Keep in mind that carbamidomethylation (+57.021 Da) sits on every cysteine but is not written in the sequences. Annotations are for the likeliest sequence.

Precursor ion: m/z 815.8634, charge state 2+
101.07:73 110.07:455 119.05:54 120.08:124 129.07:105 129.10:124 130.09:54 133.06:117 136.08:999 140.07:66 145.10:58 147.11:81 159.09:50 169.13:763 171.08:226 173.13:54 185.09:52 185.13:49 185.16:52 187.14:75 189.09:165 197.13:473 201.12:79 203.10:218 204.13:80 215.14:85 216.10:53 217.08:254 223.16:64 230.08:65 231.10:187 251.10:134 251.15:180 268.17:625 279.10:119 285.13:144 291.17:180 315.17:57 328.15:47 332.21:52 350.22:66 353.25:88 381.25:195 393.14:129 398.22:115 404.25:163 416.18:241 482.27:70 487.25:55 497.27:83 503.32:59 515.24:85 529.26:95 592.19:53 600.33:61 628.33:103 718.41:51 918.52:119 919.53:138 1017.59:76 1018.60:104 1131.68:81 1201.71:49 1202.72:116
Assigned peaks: 110.07 = imm. H; 120.08 = imm. F; 133.06 = y1; 136.08 = imm. Y; 189.09 = a2; 217.08 = b2; 350.22 = int HLV; 393.14 = int YDN; 416.18 = int MFH; 482.27 = y4; 515.24 = int VMFH; 529.26 = int MFHL; 592.19 = b5-NH3
First choice: TDYDNYVMFHLVN
Assignment confidence: low
Other candidates: nothing close

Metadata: The sample was sourced from Rattus norvegicus. Proteins were cut into peptides with trypsin.